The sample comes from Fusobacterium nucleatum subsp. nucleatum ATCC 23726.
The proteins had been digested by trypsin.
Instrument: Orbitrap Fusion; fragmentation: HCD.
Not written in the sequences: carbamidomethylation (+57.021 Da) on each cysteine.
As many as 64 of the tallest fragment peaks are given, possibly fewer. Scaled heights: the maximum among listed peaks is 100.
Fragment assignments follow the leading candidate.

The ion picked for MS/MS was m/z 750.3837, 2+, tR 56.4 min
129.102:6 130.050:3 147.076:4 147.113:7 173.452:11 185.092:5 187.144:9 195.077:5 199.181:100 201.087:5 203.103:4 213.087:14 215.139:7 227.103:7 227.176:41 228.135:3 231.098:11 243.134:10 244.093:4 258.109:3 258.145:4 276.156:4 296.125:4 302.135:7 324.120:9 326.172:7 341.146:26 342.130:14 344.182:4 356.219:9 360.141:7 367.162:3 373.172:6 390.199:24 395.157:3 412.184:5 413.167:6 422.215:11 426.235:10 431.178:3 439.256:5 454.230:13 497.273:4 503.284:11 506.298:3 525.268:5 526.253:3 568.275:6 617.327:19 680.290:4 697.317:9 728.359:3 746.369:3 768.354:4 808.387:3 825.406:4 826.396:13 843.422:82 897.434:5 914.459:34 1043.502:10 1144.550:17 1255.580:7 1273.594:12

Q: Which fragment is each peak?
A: 129.102 [y1-H2O], 147.113 [y1], 199.181 [a2], 201.087 [int EA], 203.103 [int ET-CO], 213.087 [int ET-H2O], 215.139 [int IE-CO], 227.103 [int PE], 227.176 [b2], 228.135 [int NI], 231.098 [int ET], 243.134 [int IE], 244.093 [int EN], 258.145 [y2-H2O], 276.156 [y2], 302.135 [int TEA], 326.172 [int IET-H2O], 341.146 [int PEN], 342.130 [int ETE-H2O], 344.182 [int IET], 356.219 [b3], 360.141 [int ETE], 373.172 [y3-NH3], 390.199 [y3], 412.184 [int APEN], 422.215 [y7²⁺], 431.178 [int ETEA], 439.256 [b4-H2O], 454.230 [int PENI], 503.284 [y4], 568.275 [int PENIN], 617.327 [y5], 697.317 [int PENINE], 728.359 [y6-H2O], 746.369 [y6], 825.406 [y7-H2O], 826.396 [y7-NH3], 843.422 [y7], 897.434 [y8-NH3], 914.459 [y8], 1043.502 [y9], 1144.550 [y10], 1255.580 [y11-H2O], 1273.594 [y11]

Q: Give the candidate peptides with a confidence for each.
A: LIETEAPENINEK 0.99

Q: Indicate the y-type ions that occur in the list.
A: y1, y2, y3, y4, y5, y6, y7, y8, y9, y10 and y11.

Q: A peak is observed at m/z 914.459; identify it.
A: The peak at m/z 914.459 is the ion y8, which here means the last 8 residues (APENINEK), charge 1+.